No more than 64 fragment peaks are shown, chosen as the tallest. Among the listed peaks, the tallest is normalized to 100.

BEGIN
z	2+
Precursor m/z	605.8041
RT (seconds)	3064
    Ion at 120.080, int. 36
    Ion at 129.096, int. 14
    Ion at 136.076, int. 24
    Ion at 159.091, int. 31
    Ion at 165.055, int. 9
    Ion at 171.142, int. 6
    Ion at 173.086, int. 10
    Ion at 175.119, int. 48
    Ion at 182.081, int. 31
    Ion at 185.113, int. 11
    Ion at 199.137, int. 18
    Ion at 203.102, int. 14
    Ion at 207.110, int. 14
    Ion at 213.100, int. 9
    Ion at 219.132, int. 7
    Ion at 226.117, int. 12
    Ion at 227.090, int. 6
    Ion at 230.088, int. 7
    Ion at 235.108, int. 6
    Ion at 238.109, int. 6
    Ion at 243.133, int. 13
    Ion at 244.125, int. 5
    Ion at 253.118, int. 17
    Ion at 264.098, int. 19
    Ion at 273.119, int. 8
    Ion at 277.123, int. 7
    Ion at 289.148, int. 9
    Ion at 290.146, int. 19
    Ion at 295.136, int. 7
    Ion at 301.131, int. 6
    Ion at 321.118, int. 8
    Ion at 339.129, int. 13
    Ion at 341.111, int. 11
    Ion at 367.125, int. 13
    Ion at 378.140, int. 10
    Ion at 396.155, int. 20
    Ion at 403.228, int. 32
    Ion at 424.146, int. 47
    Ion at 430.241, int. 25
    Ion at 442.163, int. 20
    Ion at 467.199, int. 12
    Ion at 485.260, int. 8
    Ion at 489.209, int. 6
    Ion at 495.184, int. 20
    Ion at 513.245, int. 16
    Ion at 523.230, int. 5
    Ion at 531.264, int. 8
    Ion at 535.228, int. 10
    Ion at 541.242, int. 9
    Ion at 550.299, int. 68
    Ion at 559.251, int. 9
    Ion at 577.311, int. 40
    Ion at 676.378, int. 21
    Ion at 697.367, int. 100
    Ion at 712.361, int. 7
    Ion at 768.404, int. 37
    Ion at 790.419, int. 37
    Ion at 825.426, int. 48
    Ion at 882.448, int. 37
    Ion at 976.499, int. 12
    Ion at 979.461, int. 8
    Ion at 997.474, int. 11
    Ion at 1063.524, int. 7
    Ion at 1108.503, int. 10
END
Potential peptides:
1. FSWNVFPASR (99%)
Mods: none; Calculated monoisotopic mass: 1209.5931 Da; Error: +0.5 ppm; Intensity explained: 25%; Bonds covered: 7 of 9; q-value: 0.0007; Neutral mass: 1209.594 Da
Assigned peaks:
mz,ion
120.08,immonium F
159.09,immonium W
175.12,y1
207.11,a2
235.11,b2
430.24,y4
535.23,b4
577.31,y5
676.38,y6
790.42,y7
976.50,y8
1063.52,y9

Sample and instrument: Protease: trypsin.